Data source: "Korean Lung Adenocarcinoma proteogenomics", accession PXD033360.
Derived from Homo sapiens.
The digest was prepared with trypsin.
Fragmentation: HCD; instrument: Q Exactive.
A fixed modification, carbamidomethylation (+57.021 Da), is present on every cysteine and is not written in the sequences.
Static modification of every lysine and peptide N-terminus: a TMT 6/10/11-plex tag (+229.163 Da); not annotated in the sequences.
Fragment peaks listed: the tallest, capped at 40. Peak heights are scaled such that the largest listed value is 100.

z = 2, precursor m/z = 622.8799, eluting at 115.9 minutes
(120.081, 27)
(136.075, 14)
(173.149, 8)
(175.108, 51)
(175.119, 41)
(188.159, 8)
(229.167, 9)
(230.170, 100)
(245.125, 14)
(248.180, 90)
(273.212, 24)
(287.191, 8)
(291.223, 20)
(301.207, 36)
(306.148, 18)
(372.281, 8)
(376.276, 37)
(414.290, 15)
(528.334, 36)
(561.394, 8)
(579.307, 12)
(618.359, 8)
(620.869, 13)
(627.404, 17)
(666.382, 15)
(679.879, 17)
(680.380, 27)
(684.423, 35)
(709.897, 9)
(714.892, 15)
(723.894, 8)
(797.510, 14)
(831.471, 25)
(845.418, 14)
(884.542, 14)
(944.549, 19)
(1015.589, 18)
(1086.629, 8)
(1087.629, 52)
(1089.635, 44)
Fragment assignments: 175.12 -> y1 +R, 618.36 -> y6, 831.47 -> y8 +NV, 944.55 -> y9 +I, 301.21 -> b1 +A, 414.29 -> b2 +I, 528.33 -> b3 +N, 627.40 -> b4 +V, 684.42 -> b5 +G, 797.51 -> b6 +L, 884.54 -> b7 +S, 245.13 -> y2-NH3, 273.21 -> a1, 230.17 -> intact tag
Possible peptides:
#1 AINVGLSVSR [almost certain]
Modifications: only the fixed ones
Error: +0.1 ppm
Backbone bonds with an ion: 8 of 9
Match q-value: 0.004
Source protein: ATP synthase F(1) complex subunit alpha, mitochondrial (ATP5F1A, P25705)
Specificity: one end was not made by the enzyme